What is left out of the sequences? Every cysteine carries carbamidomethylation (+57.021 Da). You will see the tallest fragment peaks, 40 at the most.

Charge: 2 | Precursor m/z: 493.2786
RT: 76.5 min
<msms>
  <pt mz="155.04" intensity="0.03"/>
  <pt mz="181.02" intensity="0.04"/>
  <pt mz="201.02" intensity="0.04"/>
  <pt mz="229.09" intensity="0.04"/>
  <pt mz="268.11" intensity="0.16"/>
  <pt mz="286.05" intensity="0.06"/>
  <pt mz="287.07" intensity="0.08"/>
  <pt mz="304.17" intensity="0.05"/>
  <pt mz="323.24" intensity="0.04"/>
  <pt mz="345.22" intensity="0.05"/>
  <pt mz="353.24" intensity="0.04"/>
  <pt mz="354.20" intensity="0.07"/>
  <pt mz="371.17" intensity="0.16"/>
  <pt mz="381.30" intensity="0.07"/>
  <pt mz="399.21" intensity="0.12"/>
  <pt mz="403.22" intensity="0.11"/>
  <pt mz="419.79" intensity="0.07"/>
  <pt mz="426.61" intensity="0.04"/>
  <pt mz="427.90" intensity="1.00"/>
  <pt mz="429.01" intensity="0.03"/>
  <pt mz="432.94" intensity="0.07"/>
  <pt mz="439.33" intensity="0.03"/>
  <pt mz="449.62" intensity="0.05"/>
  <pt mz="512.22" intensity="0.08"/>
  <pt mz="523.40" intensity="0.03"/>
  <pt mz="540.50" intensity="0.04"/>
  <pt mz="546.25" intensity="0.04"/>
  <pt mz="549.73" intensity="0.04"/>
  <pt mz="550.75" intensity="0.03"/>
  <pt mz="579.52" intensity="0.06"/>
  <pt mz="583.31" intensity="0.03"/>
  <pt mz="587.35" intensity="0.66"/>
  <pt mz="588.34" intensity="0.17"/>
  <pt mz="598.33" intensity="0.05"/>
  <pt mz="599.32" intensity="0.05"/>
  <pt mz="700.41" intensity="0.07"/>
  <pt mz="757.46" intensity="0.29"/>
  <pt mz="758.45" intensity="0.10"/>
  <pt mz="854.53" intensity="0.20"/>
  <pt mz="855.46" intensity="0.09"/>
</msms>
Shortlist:
1. MPGLIAVRE (confidence 0.99)
Chemical formula: C43H76N12O12S
Matched intensity: 80%
Backbone bonds with an ion: 7 of 8
Protein match: Adenosylhomocysteinase (pi047, O13639)
Position in protein: 28-36
Organism: Schizosaccharomyces pombe
Measured neutral mass: 984.543 Da
Assignments: 201.02 a2 | 229.09 b2 | 268.11 b3-18 | 286.05 b3 | 287.07 y2-17 | 304.17 y2 | 371.17 a4 | 381.30 b4-18 | 399.21 b4 | 403.22 y3 | 427.90 y8^2 | 512.22 b5 | 583.31 b6 | 587.35 y5 | 588.34 y5 iso1 | 700.41 y6 | 757.46 y7 | 758.45 y7 iso1 | 854.53 y8 | 855.46 y8 iso1

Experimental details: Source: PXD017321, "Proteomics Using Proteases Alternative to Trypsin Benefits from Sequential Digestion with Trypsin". The material is from Schizosaccharomyces pombe OY26. The sample: strain: oy26; material: whole cell lysate; extract: in-gel digest with GluC. Protein digestion was performed with Glu-C. Acquisition: CID on LTQ Orbitrap Elite. Fragment m/z values are accurate only to about 0.5.